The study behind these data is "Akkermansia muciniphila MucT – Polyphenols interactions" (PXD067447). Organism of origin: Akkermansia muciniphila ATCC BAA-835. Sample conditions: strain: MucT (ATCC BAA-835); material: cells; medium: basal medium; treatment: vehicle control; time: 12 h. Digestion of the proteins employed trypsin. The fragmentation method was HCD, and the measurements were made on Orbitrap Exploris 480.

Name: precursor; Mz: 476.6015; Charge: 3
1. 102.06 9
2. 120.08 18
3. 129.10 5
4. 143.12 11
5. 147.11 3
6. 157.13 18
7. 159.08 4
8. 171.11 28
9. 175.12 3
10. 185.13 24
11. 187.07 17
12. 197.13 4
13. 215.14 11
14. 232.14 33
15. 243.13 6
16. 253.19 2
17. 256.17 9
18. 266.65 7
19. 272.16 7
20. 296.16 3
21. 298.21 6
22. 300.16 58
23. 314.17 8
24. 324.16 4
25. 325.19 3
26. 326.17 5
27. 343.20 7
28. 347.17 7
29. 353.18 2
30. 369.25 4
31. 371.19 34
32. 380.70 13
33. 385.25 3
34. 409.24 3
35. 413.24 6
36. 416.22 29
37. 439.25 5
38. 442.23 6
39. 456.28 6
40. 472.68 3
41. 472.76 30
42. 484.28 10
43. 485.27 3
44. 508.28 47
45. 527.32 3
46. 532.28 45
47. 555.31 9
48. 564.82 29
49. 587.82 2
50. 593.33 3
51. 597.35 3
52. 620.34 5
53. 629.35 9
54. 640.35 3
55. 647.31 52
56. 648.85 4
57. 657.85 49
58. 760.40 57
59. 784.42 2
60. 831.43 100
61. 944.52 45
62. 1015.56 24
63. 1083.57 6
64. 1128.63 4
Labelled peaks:
y1 +R: 175.12
y2 +G: 232.14
y3 +D: 347.17
y5 +GK: 532.28
y5 2+: 266.65
y6 +D: 647.31
y6 2+: 324.16
y7 +L: 760.40
y7 2+: 380.70
y8 +A: 831.43
y8 2+: 416.22
y9 +L: 944.52
y9 2+: 472.76
y10 +A: 1015.56
y10 2+: 508.28
y11 +L: 1128.63
y11 2+: 564.82
y12 2+ +E: 629.35
y13 2+ +G: 657.85
b2 +IG: 171.11
b3 +E: 300.16
b4 +L: 413.24
b5 +A: 484.28
y12-H2O 2+: 620.34
y13-H2O 2+: 648.85
a2: 143.12
a3: 272.16
a5: 456.28
internal LA-CO: 157.13
internal GE-CO: 159.08
internal LA: 185.13
internal GE: 187.07
internal EL-CO: 215.14
internal EL: 243.13
internal ALA: 256.17
internal ELA-H2O: 296.16
internal LAL: 298.21
internal ELA: 314.17
internal LALA: 369.25
internal GELA: 371.19
imm(E): 102.06
Sequences that fit:
* IGELALALDGKDGR [0.99]
Modifications: none
Elemental formula: C61H106N18O21
Theoretical neutral mass: 1426.7780 Da
Precursor error: +3.3 ppm
Explained intensity: 90%
Backbone bonds with an ion: 12 of 13
From protein: Sel1 domain protein repeat-containing protein (Amuc_2163, B2UPU2)
Location: 221-234
Neutral mass: 1426.783 Da
Order not shown by the fragments: G10-K11